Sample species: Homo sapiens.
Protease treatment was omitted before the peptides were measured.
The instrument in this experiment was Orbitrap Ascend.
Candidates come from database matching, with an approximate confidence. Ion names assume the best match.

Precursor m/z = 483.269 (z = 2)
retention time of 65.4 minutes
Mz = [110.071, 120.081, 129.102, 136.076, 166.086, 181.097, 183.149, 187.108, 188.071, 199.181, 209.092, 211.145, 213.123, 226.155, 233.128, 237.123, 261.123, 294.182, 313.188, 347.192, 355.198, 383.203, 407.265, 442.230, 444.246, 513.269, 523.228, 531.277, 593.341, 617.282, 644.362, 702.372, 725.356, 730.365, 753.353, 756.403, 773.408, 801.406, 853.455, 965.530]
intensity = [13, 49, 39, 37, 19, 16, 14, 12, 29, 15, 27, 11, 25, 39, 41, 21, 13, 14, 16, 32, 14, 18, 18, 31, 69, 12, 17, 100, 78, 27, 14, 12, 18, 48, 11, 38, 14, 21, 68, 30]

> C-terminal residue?
Alanine, symbol A.

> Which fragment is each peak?
y3 +KEA 347.192 | y4 +P 444.246 | y5 +S 531.277 | y6 +L 644.362 | b2 +[-17.0265]-QP 209.092 | y5-H2O 513.269 | a2 181.097 | a3 294.182 | prec 965.530 | internal-SPK 313.188 | internal-PKE 355.198 | internal-SPKE 442.230

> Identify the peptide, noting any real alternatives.
[-17.0265]-QPLLSPKEA (confidence 0.99)

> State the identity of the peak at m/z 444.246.
Identity of m/z 444.246: y4 - the last 4 residues (PKEA), charge 1+.

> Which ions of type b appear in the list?
b2.

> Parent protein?
Tensin-1 (TNS1, Q9HBL0), residues 970 to 978.